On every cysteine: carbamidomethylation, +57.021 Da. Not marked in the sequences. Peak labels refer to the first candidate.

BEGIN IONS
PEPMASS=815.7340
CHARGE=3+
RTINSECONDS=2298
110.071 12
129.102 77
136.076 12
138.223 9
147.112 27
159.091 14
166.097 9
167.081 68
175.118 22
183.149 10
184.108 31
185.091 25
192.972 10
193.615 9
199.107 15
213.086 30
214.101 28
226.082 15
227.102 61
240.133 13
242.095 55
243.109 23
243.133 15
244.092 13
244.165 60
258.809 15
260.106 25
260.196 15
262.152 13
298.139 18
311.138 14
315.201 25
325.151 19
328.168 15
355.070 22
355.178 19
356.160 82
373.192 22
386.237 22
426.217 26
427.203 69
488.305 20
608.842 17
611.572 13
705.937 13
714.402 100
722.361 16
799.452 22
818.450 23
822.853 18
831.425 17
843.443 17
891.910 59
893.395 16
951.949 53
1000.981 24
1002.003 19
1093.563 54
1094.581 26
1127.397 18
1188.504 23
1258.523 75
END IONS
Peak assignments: 147.112 y1 | 260.196 y2 | 488.305 y4 | 714.402 y6 | 843.443 y7 | 1000.981 y17²⁺ | 260.106 b2 | 373.192 b3 | 129.102 y1-H2O | 242.095 b2-H2O | 355.178 b3-H2O | 356.160 b3-NH3 | 426.217 b4-H2O | 427.203 b4-NH3 | 110.071 imm. H
Leading candidate: QMIAVADENQNHHLEPEEVLK as its M+1 isotope, probability 85%
Elemental formula: C104H166N30O36S
Calculated mass: 2443.1802 Da
Share of listed intensity explained: 34%
Source protein: 45 kDa calcium-binding protein (SDF4, Q9BRK5)
Protein positions: 321-341
Species: Homo sapiens
Residues the ladder does not order: Q1-M2, V5-L14, P16-E17, E18-V19

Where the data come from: Species: Homo sapiens. Digestion protease: trypsin. Note that fragmentation was by HCD.